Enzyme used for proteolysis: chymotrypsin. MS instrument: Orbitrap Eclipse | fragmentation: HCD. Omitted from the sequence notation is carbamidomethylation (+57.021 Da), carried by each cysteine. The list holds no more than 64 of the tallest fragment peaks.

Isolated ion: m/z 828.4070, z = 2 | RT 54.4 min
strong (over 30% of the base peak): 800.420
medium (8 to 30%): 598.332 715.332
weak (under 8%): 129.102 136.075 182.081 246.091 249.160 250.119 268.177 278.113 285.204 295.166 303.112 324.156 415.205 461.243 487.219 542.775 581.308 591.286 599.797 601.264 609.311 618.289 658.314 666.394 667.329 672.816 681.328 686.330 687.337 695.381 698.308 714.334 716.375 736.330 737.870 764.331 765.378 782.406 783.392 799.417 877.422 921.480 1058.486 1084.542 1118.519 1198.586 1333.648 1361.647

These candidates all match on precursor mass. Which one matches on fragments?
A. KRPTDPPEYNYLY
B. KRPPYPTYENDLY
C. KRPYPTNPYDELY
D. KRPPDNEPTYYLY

A: KRPTDPPEYNYLY. Matched b and y fragment ions: 15 for A, 6 for B, 6 for C and 8 for D.

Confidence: 99%
Peak annotations: 182.08 y1 | 295.17 y2 | 1058.49 y8 | 285.20 b2 | 598.33 b5 | 695.38 b6 | 921.48 b8 | 461.24 b8++ | 1084.54 b9 | 542.78 b9++ | 1198.59 b10 | 599.80 b10++ | 1361.65 b11 | 681.33 b11++ | 737.87 b12++ | 268.18 b2-NH3 | 581.31 b5-NH3 | 591.29 b10-NH3++ | 672.82 b11-NH3++ | 1333.65 a11 | 324.16 internal PPE | 487.22 internal PPEY | 601.26 internal PPEYN | 764.33 internal PPEYNY | 136.08 immonium Y